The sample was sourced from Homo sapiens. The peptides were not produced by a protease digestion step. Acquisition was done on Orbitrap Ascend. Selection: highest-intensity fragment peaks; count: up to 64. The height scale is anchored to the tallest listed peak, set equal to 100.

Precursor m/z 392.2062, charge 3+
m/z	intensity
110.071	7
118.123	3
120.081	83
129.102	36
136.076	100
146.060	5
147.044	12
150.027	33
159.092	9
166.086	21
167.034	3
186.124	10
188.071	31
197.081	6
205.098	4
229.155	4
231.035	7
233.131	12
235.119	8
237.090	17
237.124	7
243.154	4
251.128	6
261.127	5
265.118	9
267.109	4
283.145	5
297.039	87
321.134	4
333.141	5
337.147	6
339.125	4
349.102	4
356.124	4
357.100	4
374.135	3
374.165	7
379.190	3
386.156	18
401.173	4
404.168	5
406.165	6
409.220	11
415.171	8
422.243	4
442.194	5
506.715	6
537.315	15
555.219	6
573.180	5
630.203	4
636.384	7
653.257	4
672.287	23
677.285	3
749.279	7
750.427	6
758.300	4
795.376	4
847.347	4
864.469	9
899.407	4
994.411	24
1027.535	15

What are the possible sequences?
1. FYNNVKSRF (0.99)

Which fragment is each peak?
166.086,y1
409.220,y3
537.315,y4
636.384,y5
750.427,y6
864.469,y7
1027.535,y8
283.145,a2
120.081,immonium F
136.076,immonium Y

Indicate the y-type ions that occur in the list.
y1, y3, y4, y5, y6, y7 and y8.

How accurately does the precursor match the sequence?
The calculated m/z comes out at 392.2050, for an error of +3.1 ppm.